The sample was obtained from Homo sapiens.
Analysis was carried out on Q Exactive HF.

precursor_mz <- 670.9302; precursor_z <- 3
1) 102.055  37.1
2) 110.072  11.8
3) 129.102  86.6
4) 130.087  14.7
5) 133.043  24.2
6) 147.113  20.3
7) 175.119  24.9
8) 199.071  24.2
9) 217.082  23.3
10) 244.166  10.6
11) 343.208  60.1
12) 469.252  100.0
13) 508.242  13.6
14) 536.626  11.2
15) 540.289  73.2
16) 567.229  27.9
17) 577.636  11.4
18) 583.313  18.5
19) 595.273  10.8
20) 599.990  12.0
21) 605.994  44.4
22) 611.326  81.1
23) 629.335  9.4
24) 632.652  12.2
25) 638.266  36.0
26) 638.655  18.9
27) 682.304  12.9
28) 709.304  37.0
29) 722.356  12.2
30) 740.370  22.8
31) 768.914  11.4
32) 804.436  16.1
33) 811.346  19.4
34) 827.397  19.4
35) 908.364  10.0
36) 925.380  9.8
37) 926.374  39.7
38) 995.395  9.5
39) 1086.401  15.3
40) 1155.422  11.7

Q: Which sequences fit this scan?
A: KSYESSEDC[+57.0215]SEAAGS[+79.9663]PAR (very high)

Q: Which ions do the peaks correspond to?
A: y1 (175.12), y3 (343.21), y5 (567.23), y6 (638.27), y7 (709.30), y9 (925.38), b4 (508.24), b5 (595.27), b6 (682.30), b7 (811.35), b8 (926.37), b9 (1086.40), y5-H3PO4 (469.25), y6-H3PO4 (540.29), y7-H3PO4 (611.33), y8-H3PO4 (740.37), y9-H3PO4 (827.40), b8-H2O (908.36), b10-H2O (1155.42), int(ES-H2O) (199.07), int(ES) (217.08), E immonium (102.06), C(cam) immonium (133.04)

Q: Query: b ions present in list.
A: b4, b5, b6, b7, b8 and b9.

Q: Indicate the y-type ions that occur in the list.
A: y1, y3, y5, y6, y7 and y9.